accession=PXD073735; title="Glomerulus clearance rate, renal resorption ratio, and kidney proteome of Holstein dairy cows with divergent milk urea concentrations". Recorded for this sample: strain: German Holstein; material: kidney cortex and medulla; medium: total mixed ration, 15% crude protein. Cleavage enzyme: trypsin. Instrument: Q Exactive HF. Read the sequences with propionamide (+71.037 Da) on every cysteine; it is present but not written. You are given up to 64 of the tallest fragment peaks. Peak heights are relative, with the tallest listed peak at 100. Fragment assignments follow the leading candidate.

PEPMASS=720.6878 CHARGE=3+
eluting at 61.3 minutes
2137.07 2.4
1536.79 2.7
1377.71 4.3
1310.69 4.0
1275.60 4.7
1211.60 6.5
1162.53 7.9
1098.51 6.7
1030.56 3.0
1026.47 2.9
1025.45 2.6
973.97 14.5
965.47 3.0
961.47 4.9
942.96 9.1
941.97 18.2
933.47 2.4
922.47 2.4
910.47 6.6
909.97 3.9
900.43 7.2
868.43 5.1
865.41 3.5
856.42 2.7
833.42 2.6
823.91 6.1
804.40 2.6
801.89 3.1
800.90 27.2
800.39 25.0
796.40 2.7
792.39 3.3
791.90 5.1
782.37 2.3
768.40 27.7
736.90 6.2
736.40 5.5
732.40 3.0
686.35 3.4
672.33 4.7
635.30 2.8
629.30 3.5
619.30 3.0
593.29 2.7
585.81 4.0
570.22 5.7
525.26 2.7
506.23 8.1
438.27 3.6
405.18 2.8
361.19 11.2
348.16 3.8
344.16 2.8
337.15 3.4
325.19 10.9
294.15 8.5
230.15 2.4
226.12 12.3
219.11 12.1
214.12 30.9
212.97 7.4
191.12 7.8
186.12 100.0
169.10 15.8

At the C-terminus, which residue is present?
Lysine, K.

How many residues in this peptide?
18 amino acid residues.

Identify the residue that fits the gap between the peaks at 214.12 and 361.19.
Spacing 147.07 -> phenylalanine (F), residue mass 147.07.

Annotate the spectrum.
186.12 -> a2+ | 214.12 -> b2+ | 768.40 -> y13-CH4SO++ | 800.90 -> y13++ iso1 | 800.39 -> y13++ | 941.97 -> y16-CH4SO++ | 973.97 -> y16++ | 226.12 -> int(PQ) | 219.11 -> int(FA) | 361.19 -> b3+ | 325.19 -> int(PQV) | 294.15 -> y2+ | 506.23 -> y4-CH4SO+ | 1162.53 -> y9+ | 191.12 -> int(FA-CO) | 900.43 -> y15++ | 1211.60 -> y10-CH4SO+ | 570.22 -> y4+ | 868.43 -> b8-NH3+ | 961.47 -> y8-CH4SO+ | 1275.60 -> y10+ | 348.16 -> int(FAE) | 438.27 -> int(PQVL) | 629.30 -> y10-H2O++ | 965.47 -> y16-NH3++ | 344.16 -> b3-NH3+ | 405.18 -> y3-H2O+ | 796.40 -> y6+ | 1025.45 -> y8+ | 230.15 -> y2-CH4SO+

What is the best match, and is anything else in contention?
1. NVFAEPQVLHNDLIM(ox)EM(ox)K (99%)

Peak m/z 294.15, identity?
The peak at m/z 294.15 belongs to y2+, i.e. the last 2 residues (MK), charge 1+.

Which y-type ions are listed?
y2, y4, y6, y8, y9, y10, y13, y15 and y16.